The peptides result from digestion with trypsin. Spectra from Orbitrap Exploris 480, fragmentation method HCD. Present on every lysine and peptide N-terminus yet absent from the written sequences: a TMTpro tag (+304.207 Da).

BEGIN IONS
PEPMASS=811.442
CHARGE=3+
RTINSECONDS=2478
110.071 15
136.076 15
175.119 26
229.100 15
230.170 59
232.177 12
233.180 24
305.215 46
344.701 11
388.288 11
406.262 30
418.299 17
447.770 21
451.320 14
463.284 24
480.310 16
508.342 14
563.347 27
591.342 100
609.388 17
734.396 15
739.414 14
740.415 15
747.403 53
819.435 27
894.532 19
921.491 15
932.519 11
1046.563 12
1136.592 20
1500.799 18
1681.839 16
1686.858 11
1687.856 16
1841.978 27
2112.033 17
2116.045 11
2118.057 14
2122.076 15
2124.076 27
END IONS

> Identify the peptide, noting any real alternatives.
TGQPMINLYTDRETGK
Confidence: 99%
Competing matches: none found

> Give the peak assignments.
136.076 immonium Y
229.100 int PM
305.215 whole tag
406.262 b1
447.770 y5(2+)
451.320 y1
463.284 b2
508.342 y2
563.347 a3
591.342 b3
609.388 y3
819.435 b5
894.532 y5
921.491 y13(2+)
932.519 b6
1046.563 b7
1500.799 y10
1841.978 y13

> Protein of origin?
RNA-binding protein FUS (FUS, P35637), residues 317 to 332.

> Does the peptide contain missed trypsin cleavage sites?
The peptide has 1, after R12.

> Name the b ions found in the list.
b1, b2, b3, b5, b6 and b7.